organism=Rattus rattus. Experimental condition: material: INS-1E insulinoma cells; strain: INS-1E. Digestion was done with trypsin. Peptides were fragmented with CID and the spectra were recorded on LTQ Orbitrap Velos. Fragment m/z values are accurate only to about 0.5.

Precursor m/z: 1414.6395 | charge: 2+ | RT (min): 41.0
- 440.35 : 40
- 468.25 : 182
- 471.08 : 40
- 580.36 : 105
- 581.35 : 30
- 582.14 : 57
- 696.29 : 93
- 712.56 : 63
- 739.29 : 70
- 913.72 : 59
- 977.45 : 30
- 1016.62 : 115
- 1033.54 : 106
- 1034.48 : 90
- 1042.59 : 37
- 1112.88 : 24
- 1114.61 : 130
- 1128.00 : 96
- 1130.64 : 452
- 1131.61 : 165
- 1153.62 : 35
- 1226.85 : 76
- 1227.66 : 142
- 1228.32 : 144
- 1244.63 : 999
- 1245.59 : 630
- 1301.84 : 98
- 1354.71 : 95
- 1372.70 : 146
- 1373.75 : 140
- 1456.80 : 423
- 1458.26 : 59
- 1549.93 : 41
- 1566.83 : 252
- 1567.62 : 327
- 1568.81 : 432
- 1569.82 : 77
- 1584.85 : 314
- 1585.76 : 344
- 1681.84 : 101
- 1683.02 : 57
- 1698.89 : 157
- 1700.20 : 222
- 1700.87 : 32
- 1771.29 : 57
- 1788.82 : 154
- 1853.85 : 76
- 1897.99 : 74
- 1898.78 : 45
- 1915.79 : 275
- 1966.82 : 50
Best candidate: (+304.21)-YLNW(+31.99)ESDQPDNPGEENC(+57.02)GVIR (fairly confident, 85%) or anything else (doubtful, 15%)
Mods: an iTRAQ 8-plex tag on the N-terminus, dioxidation on W4 and carbamidomethylation on C17; Calculated mass: 2827.2662 Da; Error: -0.6 ppm; Matched intensity: 61%; Residues whose order the peaks leave open: L2-W4, S6-D7, P9-N11, G13-R21
Ions assigned:
  440.35 a1
  468.25 b1
  913.72 b4
  1016.62 y9-NH3
  1033.54 y9
  1042.59 b5
  1130.64 y10
  1131.61 y10 isotope
  1227.66 b7-NH3 or y11-NH3
  1244.63 y11 or b7
  1354.71 b8-H2O
  1372.70 b8
  1373.75 b8 isotope
  1456.80 y13
  1566.83 b10-H2O or y14-H2O
  1567.62 b10-NH3 or y14-NH3
  1584.85 y14
  1585.76 y14 isotope
  1681.84 b11-NH3 or y15-H2O
  1698.89 b11
  1897.99 y17-H2O
  1915.79 y17